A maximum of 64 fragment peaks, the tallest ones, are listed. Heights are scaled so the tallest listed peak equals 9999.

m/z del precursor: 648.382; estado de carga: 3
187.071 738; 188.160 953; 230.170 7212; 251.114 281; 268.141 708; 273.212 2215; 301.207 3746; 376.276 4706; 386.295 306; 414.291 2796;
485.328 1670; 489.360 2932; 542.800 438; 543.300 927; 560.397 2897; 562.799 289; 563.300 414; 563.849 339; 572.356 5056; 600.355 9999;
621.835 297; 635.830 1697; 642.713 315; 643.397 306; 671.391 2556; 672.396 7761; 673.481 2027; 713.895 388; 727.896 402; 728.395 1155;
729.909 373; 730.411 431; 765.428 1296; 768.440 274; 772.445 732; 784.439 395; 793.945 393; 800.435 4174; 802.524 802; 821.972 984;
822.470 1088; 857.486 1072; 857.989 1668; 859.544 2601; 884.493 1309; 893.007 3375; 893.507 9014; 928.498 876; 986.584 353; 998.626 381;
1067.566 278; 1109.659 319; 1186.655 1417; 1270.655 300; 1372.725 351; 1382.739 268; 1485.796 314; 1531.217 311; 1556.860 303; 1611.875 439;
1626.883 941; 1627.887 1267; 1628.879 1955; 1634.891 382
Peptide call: [TMT6plex]-AIADAEQRGELAIK[TMT6plex]
Estimated confidence: likely, 65%
Alternative assignments: [TMT6plex]-AIADAEQRGELALK[TMT6plex] [unlikely, 30%]
I/L variants: identical fragment masses.
Measured neutral mass: 1942.124 Da
Matched peaks for the leading candidate:
mz,ion
187.071,internal-AD
230.170,whole tag
273.212,a1+
301.207,b1+
376.276,y1+
386.295,a2+
414.291,b2+
485.328,b3+
489.360,y2+
542.800,b8++
560.397,y3+
562.799,b9-NH3++
572.356,y8++
600.355,b4+
635.830,b10++
642.713,p-NH3+++
643.397,a5+
671.391,b5+
672.396,y10++
673.481,y4+
727.896,b12++
729.909,y11++
730.411,y11++ M+1
765.428,y12++
772.445,a6+
784.439,b13++
800.435,b6+
802.524,y5+
821.972,y13++
822.470,y13++ M+1
859.544,y6+
928.498,b7+
998.626,y7-NH3+
1067.566,b8-NH3+
1270.655,b10+

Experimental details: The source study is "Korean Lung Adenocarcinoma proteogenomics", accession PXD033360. organism=Homo sapiens. Conditions of this sample: material: lung tissue; clinical group: never-smoker lung adenocarcinoma without EGFR or ALK alteration; extract: tryptic peptides, high-pH reversed-phase fraction, global proteome; fraction: 13. For digestion, trypsin was used. Spectra were recorded on Q Exactive using HCD fragmentation.